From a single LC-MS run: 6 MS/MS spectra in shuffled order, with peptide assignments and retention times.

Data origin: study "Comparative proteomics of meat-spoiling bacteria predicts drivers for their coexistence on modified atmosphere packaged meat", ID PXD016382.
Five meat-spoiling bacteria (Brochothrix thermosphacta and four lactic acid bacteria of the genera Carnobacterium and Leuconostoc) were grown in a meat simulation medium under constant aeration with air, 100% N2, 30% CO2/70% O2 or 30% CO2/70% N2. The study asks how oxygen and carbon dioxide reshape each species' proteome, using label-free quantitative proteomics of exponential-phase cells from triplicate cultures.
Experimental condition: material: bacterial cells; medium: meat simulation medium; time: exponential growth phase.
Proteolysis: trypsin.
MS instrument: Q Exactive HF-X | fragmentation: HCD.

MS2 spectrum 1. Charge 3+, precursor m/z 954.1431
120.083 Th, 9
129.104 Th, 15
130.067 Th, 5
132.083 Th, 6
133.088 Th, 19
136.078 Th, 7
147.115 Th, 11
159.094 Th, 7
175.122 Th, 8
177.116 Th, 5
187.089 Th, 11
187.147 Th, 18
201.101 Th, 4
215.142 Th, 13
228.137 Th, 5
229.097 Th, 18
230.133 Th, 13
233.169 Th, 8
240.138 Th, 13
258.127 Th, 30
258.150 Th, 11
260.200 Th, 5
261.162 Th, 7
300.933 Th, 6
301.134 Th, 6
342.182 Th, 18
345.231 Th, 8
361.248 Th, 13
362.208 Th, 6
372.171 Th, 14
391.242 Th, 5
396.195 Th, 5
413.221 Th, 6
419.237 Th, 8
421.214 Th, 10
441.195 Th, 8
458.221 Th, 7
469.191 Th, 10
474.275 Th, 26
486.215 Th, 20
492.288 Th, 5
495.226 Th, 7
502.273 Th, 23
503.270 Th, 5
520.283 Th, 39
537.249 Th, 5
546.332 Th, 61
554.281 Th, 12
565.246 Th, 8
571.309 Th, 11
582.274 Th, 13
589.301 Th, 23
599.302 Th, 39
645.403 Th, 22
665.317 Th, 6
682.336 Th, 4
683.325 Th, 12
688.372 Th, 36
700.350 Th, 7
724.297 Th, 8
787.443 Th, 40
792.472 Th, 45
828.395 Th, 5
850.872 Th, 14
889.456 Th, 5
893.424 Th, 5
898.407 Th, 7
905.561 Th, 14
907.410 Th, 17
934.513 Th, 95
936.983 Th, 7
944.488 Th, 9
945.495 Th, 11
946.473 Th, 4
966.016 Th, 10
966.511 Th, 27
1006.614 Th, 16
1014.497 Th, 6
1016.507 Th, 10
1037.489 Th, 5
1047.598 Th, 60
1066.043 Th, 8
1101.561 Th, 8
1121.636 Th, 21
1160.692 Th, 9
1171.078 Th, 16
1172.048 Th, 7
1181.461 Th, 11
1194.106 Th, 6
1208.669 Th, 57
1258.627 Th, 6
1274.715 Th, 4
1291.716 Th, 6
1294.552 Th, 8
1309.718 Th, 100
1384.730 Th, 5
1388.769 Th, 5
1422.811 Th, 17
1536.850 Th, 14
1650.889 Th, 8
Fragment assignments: y_1 = 175.122, y_3 = 345.231, y_4 = 474.275, y_5 = 589.301, y_6 = 688.372, y_7 = 787.443, y_8 = 934.513, y_9 = 1047.598, y_10 = 1160.692, y_11 = 1274.715, y_13 = 1388.769, y_25^2 = 1171.078, b_2 = 258.150, b_3 = 421.214, b_4 = 520.283, b_10 = 1014.497, b_19^2 = 850.872, b_20^2 = 907.410, b_22^2 = 1037.489, b_2-H2O = 240.138, b_4-H2O = 502.273, b_8-H2O = 828.395, b_20-H2O^2 = 898.407, a_4 = 492.288, GGN internal = 229.097, GGNI internal = 342.182, KYV internal = 391.242, PDGGPA internal = 495.226, Imm-F = 120.083, Imm-Y = 136.078
Peptide candidates:
1. EKYVPDGGPAGGDGGN[Deamidated]GGNIIFVVDEGLR, 0.90
Elution time: 57.5 minutes

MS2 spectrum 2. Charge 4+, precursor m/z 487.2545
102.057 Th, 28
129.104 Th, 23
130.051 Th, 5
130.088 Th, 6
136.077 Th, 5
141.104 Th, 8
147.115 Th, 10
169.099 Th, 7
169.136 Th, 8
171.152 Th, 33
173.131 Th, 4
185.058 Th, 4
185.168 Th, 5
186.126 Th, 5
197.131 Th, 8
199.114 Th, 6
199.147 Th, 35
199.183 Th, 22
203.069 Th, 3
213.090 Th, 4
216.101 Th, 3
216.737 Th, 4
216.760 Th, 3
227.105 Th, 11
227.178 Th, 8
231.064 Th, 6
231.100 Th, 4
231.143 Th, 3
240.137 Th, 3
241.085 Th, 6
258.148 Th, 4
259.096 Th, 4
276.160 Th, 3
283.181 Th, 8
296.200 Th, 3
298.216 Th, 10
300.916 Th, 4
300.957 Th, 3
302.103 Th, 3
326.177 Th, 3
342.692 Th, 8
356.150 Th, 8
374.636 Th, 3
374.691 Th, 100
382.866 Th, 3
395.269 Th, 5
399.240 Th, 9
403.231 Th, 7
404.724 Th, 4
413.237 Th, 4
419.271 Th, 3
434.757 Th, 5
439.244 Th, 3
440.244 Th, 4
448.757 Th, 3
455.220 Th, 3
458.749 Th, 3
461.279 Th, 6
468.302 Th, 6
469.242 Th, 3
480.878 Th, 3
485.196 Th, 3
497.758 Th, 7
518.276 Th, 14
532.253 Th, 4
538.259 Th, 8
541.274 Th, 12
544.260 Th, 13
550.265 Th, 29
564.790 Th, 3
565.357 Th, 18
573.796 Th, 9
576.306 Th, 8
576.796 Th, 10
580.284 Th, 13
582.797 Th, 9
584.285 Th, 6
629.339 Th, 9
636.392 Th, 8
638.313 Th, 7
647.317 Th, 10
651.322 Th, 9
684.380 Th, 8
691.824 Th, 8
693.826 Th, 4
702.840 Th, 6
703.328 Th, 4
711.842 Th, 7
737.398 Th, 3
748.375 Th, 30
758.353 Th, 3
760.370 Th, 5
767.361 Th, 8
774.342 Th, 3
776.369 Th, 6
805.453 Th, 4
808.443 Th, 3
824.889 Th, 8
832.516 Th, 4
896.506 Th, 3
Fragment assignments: y_1 = 147.115, y_2 = 276.160, y_4 = 461.279, y_4^2 = 231.143, y_5 = 576.306, y_7 = 805.453, y_7^2 = 403.231, y_9^2 = 518.276, y_10^2 = 582.797, y_11^2 = 647.317, y_12^2 = 711.842, y_13^2 = 776.369, y_14^2 = 824.889, y_14^3 = 550.265, b_2 = 199.147, b_3 = 298.216, b_4 = 395.269, y_1-H2O = 129.104, y_1-NH3 = 130.088, y_2-H2O = 258.148, y_8-H2O^2 = 458.749, y_10-H2O^2 = 573.796, y_11-H2O^2 = 638.313, y_12-H2O^2 = 702.840, y_12-NH3^2 = 703.328, y_13-H2O^2 = 767.361, a_2 = 171.152, VVP internal = 296.200, VPE internal = 326.177, PEE internal = 356.150, VPEE internal = 455.220, PEEE internal = 485.196, Imm-E = 102.057
Peptide candidates:
1. VVVPEEEETETKN[Deamidated]GKEK, 0.99
Elution time: 28.8 minutes

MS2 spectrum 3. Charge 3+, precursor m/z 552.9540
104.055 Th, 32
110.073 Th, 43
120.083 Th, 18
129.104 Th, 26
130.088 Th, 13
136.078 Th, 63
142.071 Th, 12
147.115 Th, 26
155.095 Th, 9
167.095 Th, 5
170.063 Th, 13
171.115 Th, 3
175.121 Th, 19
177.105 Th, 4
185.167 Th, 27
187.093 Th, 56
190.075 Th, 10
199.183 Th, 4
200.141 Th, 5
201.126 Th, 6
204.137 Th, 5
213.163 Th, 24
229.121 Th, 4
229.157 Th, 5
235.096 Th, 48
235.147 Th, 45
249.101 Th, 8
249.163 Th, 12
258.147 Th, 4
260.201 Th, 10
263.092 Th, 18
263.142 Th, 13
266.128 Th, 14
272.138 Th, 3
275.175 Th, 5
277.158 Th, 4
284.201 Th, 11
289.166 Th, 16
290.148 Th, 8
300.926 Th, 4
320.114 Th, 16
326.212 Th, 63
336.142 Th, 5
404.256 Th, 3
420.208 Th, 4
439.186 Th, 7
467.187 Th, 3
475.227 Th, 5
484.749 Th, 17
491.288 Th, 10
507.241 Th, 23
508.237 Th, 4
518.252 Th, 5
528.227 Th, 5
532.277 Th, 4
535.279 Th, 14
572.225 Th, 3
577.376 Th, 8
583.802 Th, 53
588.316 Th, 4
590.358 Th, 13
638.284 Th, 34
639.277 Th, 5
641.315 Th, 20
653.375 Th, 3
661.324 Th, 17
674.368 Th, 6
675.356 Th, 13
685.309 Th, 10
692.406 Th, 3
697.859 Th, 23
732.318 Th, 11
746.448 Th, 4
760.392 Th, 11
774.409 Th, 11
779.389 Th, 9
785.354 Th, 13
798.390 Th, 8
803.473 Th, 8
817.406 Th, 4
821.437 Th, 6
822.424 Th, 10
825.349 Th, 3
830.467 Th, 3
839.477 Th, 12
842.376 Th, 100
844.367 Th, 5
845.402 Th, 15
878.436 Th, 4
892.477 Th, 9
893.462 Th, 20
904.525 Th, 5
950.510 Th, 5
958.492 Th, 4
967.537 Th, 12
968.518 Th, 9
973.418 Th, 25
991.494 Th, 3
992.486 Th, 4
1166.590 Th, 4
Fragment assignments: y_1 = 175.121, y_2 = 290.148, y_4 = 532.277, y_5 = 661.324, y_6 = 774.409, y_7^2 = 484.749, y_8^2 = 535.279, y_9 = 1166.590, y_9^2 = 583.802, y_10^2 = 641.315, y_11^2 = 697.859, y_12^2 = 779.389, b_2 = 263.142, b_5 = 588.316, y_2-H2O = 272.138, b_11-H2O^2 = 675.356, a_2 = 235.147, Imm-H = 110.073, Imm-Y = 136.078
Peptide candidates:
1. VYIDPTH[Carbamidomethyl]LELEDR, 0.90
Elution time: 49.0 minutes

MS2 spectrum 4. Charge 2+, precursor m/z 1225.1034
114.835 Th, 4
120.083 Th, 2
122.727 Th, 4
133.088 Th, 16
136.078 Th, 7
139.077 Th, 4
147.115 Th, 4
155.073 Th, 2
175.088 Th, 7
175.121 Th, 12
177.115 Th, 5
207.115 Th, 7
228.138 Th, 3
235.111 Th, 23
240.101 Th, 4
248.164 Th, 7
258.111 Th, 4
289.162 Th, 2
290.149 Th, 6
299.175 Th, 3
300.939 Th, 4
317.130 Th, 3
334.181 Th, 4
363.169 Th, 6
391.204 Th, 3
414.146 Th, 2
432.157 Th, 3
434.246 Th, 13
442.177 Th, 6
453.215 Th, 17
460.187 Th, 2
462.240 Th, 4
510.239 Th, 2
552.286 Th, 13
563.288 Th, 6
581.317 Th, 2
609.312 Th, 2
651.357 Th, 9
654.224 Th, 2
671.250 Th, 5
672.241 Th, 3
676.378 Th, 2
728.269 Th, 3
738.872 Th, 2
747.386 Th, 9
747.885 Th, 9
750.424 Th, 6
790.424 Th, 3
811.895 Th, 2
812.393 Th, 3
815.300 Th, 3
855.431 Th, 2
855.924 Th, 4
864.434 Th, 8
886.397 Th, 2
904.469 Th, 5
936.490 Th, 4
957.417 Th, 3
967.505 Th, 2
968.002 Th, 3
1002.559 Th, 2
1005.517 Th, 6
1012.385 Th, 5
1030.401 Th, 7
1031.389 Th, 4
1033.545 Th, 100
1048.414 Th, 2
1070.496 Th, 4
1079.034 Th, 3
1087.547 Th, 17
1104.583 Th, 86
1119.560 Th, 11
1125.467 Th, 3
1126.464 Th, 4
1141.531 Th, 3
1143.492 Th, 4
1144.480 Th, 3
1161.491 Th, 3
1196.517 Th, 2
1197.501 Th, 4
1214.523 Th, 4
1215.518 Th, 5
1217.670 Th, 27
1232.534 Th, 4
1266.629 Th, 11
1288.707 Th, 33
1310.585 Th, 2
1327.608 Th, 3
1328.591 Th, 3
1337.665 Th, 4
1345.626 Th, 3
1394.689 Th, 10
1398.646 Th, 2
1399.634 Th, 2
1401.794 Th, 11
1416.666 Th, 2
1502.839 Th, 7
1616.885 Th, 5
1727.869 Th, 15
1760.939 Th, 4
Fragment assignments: y_1 = 175.121, y_2 = 290.149, y_3 = 453.215, y_4 = 552.286, y_5 = 651.357, y_6 = 750.424, y_8 = 936.490, y_9 = 1033.545, y_10 = 1104.583, y_11 = 1217.670, y_12 = 1288.707, y_13 = 1401.794, y_14 = 1502.839, y_15 = 1616.885, y_17 = 1760.939, b_2 = 258.111, b_3 = 460.187, b_9 = 1048.414, b_10 = 1161.491, b_11 = 1232.534, b_12 = 1345.626, b_13 = 1416.666, y_10-NH3 = 1087.547, b_2-H2O = 240.101, b_3-H2O = 442.177, b_5-H2O = 671.250, b_5-NH3 = 672.241, b_6-H2O = 728.269, b_7-H2O = 815.300, b_9-H2O = 1030.401, b_9-NH3 = 1031.389, b_10-H2O = 1143.492, b_11-H2O = 1214.523, b_11-NH3 = 1215.518, b_12-H2O = 1327.608, b_12-NH3 = 1328.591, b_13-H2O = 1398.646, b_13-NH3 = 1399.634, W[Oxidation]N internal = 317.130, W[Oxidation]ND internal = 432.157, Imm-Y = 136.078
Peptide candidates:
1. EQW[Oxidation]NDGSNTLAIAPGEVVVYDR, 0.90
Elution time: 53.0 minutes

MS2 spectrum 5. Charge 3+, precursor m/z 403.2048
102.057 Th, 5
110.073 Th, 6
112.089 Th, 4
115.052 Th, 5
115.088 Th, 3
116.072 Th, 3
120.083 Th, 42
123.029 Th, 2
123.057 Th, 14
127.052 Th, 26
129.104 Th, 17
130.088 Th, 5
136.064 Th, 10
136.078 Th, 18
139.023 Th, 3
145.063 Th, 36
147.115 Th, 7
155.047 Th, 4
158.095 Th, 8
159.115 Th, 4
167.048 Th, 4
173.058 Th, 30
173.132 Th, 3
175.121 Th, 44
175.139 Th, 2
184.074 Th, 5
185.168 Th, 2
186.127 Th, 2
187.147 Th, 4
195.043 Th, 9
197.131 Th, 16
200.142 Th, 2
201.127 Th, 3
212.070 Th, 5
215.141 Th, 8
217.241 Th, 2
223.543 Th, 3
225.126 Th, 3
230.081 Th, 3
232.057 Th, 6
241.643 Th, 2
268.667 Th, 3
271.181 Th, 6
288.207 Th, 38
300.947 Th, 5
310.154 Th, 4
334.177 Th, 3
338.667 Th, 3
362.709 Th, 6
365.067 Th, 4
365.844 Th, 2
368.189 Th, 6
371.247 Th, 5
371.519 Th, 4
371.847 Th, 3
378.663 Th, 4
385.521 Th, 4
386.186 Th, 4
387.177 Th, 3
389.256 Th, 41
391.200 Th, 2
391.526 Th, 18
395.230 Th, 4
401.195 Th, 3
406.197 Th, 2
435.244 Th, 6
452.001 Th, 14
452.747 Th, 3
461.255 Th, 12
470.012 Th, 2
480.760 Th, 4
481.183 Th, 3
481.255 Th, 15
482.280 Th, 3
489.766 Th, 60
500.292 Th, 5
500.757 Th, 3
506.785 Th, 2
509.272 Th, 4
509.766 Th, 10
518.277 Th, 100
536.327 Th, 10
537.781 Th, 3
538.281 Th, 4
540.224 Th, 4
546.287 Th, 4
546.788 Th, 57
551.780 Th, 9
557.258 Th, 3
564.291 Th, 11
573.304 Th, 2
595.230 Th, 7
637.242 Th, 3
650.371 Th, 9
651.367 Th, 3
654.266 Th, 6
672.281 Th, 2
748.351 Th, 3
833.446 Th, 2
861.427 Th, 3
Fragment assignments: y_1 = 175.121, y_2 = 288.207, y_3 = 389.256, y_4 = 536.327, y_4^2 = 268.667, y_5 = 650.371, y_7^2 = 461.255, y_8^2 = 489.766, y_9^2 = 518.277, y_10^2 = 546.788, b_2 = 173.058, b_3 = 230.081, b_7 = 672.281, y_1-NH3 = 158.095, y_2-NH3 = 271.181, y_3-H2O = 371.247, y_3-H2O^2 = 186.127, y_6-NH3^2 = 395.230, y_7-NH3^2 = 452.747, y_8-H2O^2 = 480.760, y_8-NH3^2 = 481.255, y_9-H2O^2 = 509.272, y_9-NH3^2 = 509.766, y_10-H2O^2 = 537.781, y_10-NH3^2 = 538.281, b_2-H2O = 155.047, b_3-H2O = 212.070, b_6-H2O = 540.224, b_7-H2O = 654.266, a_2 = 145.063, GG internal = 115.052, TI-CO internal = 187.147, TI-H2O internal = 197.131, TI internal = 215.141, DRN internal = 386.186, Imm-R-NH3 = 112.089, Imm-F = 120.083
Peptide candidates:
1. N[Deamidated]GGGDRNFTIR, 0.99
Elution time: 32.6 minutes

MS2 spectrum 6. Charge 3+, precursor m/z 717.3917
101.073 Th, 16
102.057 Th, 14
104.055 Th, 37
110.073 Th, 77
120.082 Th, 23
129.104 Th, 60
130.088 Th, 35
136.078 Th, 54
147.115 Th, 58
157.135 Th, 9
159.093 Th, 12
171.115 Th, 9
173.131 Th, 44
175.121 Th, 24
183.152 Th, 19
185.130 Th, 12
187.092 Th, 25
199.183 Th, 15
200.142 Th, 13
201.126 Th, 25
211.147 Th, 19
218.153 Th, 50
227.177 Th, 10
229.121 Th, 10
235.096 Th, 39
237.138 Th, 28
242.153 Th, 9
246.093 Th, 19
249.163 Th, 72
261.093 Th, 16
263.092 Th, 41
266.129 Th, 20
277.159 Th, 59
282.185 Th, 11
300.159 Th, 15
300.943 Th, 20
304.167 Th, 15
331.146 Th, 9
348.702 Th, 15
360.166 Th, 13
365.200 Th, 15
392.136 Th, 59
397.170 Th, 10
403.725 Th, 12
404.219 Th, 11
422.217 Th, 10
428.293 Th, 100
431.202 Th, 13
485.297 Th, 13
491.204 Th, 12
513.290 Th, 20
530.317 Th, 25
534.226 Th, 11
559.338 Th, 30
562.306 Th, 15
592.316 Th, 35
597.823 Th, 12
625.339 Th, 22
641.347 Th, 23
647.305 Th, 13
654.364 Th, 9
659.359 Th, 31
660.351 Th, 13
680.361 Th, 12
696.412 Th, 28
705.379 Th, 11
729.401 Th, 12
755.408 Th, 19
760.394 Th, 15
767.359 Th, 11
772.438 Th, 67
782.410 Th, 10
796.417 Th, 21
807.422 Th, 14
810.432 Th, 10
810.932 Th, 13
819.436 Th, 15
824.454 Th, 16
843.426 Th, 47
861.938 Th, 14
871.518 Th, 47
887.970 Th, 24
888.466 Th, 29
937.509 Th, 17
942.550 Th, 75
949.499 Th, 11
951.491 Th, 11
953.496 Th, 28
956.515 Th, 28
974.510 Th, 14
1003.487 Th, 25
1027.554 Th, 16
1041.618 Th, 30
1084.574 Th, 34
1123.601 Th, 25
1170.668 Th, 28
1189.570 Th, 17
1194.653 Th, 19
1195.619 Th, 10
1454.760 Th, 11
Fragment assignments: y_1 = 147.115, y_2 = 218.153, y_4 = 428.293, y_5 = 559.338, y_6^2 = 348.702, y_7 = 824.454, y_8 = 953.496, y_10 = 1123.601, y_10^2 = 562.306, y_11 = 1194.653, y_11^2 = 597.823, y_12^2 = 654.364, y_14^2 = 755.408, y_15^2 = 819.436, y_16^2 = 887.970, y_16^3 = 592.316, y_17^2 = 937.509, y_17^3 = 625.339, b_2 = 277.159, b_4 = 513.290, b_5 = 641.347, b_7 = 843.426, b_7^2 = 422.217, b_8 = 956.515, b_9 = 1027.554, b_10 = 1084.574, b_13 = 1454.760, b_14^2 = 796.417, b_15^2 = 861.938, y_1-H2O = 129.104, y_1-NH3 = 130.088, y_2-H2O = 200.142, y_2-NH3 = 201.126, y_7-NH3 = 807.422, y_7-NH3^2 = 404.219, y_15-H2O^2 = 810.432, y_15-NH3^2 = 810.932, a_2 = 249.163, a_4 = 485.297, AL-CO internal = 157.135, GL internal = 171.115, PL-CO internal = 183.152, AL internal = 185.130, PL internal = 211.147, VH internal = 237.138, LAG internal = 242.153, HQ internal = 266.129, PLA internal = 282.185, GLE internal = 300.159, QMA internal = 331.146, VHQ internal = 365.200, HQM internal = 397.170, Imm-Q = 101.073, Imm-E = 102.057, Imm-M = 104.055, Imm-H = 110.073, Imm-Y = 136.078, y_16^2 13C = 888.466
Peptide candidates:
1. YIVHQMALAGLEQHMPLAK, 0.99
Elution time: 55.2 minutes